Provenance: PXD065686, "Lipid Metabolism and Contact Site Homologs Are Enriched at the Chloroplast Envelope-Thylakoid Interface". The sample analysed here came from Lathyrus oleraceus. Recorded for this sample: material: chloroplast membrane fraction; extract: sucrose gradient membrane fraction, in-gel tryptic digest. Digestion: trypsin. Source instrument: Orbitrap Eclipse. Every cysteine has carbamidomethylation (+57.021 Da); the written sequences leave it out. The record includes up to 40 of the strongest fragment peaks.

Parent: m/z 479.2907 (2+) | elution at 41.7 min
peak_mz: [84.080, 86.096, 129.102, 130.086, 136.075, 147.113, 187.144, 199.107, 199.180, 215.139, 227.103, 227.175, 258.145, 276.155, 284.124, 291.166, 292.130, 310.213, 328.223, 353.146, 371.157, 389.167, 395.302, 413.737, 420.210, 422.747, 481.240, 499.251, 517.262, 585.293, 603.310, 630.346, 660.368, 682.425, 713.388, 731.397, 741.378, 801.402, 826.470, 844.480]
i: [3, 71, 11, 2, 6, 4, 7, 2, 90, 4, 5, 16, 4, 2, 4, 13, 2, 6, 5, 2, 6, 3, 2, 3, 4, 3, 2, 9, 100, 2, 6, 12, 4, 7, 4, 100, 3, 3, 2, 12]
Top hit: LIAIRDEK
Probability: 0.85
Modified residues: none
Elemental formula: C42H76N12O13
Calculated mass: 956.5655 Da
Share of listed intensity explained: 43%
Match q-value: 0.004
Measured neutral mass: 956.567 Da
Peptide ends: one end was not made by the enzyme
What each peak is:
imm K-17 84.080
imm L/I 86.096
y1-18 129.102
y1-17 130.086
y1 147.113
a2 199.180
b2 227.175
y2-18 258.145
y2 276.155
y7^2 422.747
y5 660.368
b6 682.425
y6-18 713.388
y7-18 826.470
y7 844.480